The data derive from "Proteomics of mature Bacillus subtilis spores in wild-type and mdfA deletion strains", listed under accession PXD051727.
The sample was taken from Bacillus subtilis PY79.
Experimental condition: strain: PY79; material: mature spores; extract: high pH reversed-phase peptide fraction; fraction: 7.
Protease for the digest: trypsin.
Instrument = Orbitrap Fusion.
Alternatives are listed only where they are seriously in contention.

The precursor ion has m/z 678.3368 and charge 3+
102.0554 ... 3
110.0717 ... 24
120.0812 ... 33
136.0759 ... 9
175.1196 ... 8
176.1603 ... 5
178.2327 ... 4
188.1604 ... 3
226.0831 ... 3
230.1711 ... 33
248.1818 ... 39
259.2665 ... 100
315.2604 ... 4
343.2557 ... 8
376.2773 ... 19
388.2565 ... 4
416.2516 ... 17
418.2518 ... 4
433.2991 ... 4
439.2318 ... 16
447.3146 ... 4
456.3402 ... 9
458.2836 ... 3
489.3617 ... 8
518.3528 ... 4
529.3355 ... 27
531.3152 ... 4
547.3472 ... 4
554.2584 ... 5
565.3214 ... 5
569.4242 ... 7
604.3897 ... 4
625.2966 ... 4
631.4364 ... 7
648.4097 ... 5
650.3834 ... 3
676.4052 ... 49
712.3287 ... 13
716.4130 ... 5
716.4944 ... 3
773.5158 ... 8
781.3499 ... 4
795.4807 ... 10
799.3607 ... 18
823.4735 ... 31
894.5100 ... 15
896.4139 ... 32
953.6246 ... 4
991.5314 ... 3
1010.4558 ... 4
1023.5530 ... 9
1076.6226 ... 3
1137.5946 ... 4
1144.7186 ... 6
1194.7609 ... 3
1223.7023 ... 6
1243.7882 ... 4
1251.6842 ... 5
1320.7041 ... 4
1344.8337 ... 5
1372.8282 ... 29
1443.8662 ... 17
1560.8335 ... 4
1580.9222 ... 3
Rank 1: (+229.16)-WLFFAENPSSADTYR
Confidence in the match: 99%
PTMs: a TMT 6/10/11-plex tag on the N-terminus
Formula: C92[13C]4H134N21[15N]O27
Precursor mass error: -0.4 ppm
Bonds covered: 13 of 14
Taxon: Bacillus subtilis
Order not fixed by the main ion series: T13-Y14
Peak identities:
102.0554	imm E
120.0812	imm F
136.0759	imm Y
175.1196	y1
230.1711	cleaved tag
388.2565	a1
416.2516	b1
439.2318	y3
529.3355	b2
554.2584	y4
625.2966	y5
648.4097	a3
676.4052	b3
712.3287	y6
781.3499	y7-18
795.4807	a4
799.3607	y7
823.4735	b4
894.5100	b5
896.4139	y8
1010.4558	y9
1023.5530	b6
1137.5946	b7